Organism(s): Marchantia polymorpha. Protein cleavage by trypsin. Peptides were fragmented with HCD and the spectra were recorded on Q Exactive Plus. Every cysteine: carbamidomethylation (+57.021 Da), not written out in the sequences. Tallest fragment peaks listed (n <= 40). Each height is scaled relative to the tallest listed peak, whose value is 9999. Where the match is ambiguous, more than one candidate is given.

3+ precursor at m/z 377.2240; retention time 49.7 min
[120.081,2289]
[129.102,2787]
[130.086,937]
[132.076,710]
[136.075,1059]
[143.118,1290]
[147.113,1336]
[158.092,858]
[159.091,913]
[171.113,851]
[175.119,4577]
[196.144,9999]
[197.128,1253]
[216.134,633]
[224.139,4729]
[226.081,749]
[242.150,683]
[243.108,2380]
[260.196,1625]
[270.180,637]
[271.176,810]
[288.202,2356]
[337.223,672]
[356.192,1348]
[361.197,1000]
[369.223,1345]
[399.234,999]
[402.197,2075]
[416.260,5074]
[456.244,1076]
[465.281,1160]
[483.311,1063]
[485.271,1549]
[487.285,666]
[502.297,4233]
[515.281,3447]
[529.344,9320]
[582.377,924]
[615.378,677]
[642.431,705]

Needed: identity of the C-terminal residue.
K, lysine.

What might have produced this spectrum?
SKADLLNQLK 99%

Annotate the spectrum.
502.297: y4
515.281: b5
129.102: y1-18
402.197: b4
260.196: y2
485.271: y4-17
356.192: internal LNQ
147.113: y1
456.244: internal DLLN
130.086: y1-17
615.378: y5
487.285: a5
216.134: b2

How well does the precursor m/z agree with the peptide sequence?
Theory gives m/z 377.2240; the error is then -0.1 ppm.